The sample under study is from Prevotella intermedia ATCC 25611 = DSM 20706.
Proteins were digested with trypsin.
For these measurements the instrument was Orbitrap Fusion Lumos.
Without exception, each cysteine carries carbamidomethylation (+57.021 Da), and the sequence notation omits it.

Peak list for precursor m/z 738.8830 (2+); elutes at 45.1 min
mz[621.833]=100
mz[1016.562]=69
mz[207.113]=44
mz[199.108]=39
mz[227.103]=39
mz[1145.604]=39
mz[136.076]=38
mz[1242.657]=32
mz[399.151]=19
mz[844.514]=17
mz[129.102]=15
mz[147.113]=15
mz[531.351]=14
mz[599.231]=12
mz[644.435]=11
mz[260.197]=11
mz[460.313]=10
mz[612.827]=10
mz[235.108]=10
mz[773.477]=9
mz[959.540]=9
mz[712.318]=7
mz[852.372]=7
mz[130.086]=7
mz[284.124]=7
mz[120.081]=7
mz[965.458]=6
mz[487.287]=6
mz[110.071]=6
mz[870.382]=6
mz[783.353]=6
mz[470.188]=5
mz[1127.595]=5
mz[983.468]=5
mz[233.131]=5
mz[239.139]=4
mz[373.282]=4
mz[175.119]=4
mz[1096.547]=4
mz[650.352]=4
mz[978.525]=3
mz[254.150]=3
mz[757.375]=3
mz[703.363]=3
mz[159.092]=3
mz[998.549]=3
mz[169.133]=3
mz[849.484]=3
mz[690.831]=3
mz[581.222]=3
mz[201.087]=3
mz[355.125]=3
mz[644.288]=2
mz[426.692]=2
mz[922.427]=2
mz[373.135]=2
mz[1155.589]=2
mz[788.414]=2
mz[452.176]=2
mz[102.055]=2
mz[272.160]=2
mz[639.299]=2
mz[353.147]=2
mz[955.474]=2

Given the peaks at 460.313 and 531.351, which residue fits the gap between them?
The interval measures 71.038 and matches alanine (A), residue mass 71.037.

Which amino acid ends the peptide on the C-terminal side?
That is lysine (K).

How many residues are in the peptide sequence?
It has 14 residues.

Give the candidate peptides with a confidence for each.
AYPEGDAEIASLLK
Probability correct: 99%

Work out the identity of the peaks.
621.833 y12^2+ | 1016.562 y10 | 207.113 a2 | 199.108 internal PE-CO | 227.103 internal PE | 1145.604 y11 | 136.076 imm. Y | 1242.657 y12 | 399.151 internal PEGD | 844.514 y8 | 129.102 y1-H2O | 147.113 y1 | 531.351 y5 | 599.231 internal PEGDAE | 644.435 y6 | 260.197 y2 | 460.313 y4 | 612.827 y12-H2O^2+ | 235.108 b2 | 773.477 y7 | 959.540 y9 | 130.086 y1-NH3 | 284.124 internal PEG | 470.188 internal PEGDA | 1127.595 y11-H2O | 373.282 y3 | 254.150 internal IAS-H2O | 703.363 y13^2+ | 998.549 y10-H2O | 201.087 internal AE | 373.135 internal EGDA | 102.055 imm. E | 272.160 internal IAS

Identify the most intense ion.
The ion y12^2+ accounts for m/z 621.833: the last 12 residues (PEGDAEIASLLK), charge 2+.